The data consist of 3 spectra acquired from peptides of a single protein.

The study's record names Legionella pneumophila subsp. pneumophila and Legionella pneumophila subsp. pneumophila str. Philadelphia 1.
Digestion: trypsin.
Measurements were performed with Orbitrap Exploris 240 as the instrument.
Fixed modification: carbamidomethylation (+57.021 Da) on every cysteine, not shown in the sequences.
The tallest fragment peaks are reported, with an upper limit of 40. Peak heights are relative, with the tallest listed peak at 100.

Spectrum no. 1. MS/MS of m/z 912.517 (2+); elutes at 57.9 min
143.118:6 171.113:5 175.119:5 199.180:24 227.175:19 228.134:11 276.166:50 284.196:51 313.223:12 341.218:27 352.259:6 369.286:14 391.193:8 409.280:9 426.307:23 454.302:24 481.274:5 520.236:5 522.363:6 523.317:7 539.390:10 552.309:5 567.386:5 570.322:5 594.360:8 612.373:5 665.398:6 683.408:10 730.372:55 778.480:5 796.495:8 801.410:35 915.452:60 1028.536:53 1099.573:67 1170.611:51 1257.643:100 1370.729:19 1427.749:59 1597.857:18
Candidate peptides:
1. ILGLGLSAALNAPIEDTR, almost certain
Explained peaks: 143.118 = int LG-28, 171.113 = int LG, 175.119 = y1, 199.180 = a2, 227.175 = b2, 228.134 = int LN, 276.166 = y2, 284.196 = b3, 341.218 = int LGLG, 391.193 = y3, 426.307 = a5, 454.302 = b5, 520.236 = y4, 539.390 = a6, 567.386 = b6, 730.372 = y6, 778.480 = b9-18, 796.495 = b9, 801.410 = y7, 915.452 = y8, 1028.536 = y9, 1099.573 = y10, 1170.611 = y11, 1257.643 = y12, 1370.729 = y13, 1427.749 = y14, 1597.857 = y16

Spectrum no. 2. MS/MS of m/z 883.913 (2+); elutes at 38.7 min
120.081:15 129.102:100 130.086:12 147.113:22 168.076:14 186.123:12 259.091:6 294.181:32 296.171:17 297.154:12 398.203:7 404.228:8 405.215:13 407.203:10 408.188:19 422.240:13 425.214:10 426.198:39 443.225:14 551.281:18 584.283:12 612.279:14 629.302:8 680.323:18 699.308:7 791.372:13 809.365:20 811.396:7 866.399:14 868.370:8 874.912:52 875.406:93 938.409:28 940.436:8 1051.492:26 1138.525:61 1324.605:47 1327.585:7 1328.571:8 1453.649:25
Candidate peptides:
1. QGKEWSLEEEEQFK, almost certain
Explained peaks: 120.081 = Imm-F, 129.102 = y1-18, 130.086 = y1-17, 147.113 = y1, 168.076 = b2-18, 186.123 = int GK, 259.091 = int EE, 294.181 = y2, 296.171 = b3-18, 297.154 = b3-17, 404.228 = y3-18, 405.215 = y3-17, 422.240 = y3, 425.214 = b4-18, 426.198 = b4-17, 443.225 = b4, 551.281 = y4, 612.279 = b5-17, 629.302 = b5, 680.323 = y5, 699.308 = b6-17, 791.372 = y12^2, 809.365 = y6, 874.912 = prec-18^2, 875.406 = prec-17^2, 938.409 = y7, 1051.492 = y8, 1138.525 = y9, 1324.605 = y10, 1327.585 = b11-18, 1328.571 = b11-17, 1453.649 = y11

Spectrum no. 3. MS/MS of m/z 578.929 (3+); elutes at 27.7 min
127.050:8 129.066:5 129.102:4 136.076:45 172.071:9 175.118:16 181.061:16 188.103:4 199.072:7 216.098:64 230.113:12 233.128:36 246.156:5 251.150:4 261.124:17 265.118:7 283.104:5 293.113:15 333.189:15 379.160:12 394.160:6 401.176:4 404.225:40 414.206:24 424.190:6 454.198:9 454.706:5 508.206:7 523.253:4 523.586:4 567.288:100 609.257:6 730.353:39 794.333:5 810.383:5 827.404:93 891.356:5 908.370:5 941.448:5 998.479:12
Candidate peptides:
1. SQYETQGNPYYASAR, almost certain
Explained peaks: 136.076 = Imm-Y, 172.071 = int GN, 175.118 = y1, 188.103 = a2, 199.072 = b2-17, 216.098 = b2, 230.113 = int TQ, 233.128 = int PY-28, 246.156 = y2, 261.124 = int PY, 265.118 = int YE-28, 293.113 = int YE, 333.189 = y3, 379.160 = b3, 394.160 = int YET, 401.176 = int TQGN, 404.225 = y4, 414.206 = y7^2, 424.190 = int PYY, 508.206 = b4, 567.288 = y5, 609.257 = b5, 730.353 = y6, 794.333 = b7, 810.383 = y7-17, 827.404 = y7, 891.356 = b8-17, 908.370 = b8, 941.448 = y8, 998.479 = y9

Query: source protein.
Propionyl CoA carboxylase beta subunit (lpg1827, Q5ZUH1, Legionella pneumophila).

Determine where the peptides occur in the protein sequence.
QGKEWSLEEEEQFK (465-478), SQYETQGNPYYASAR (483-497), ILGLGLSAALNAPIEDTR (512-529).

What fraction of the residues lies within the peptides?
9% of the protein: 47 of 535 residues.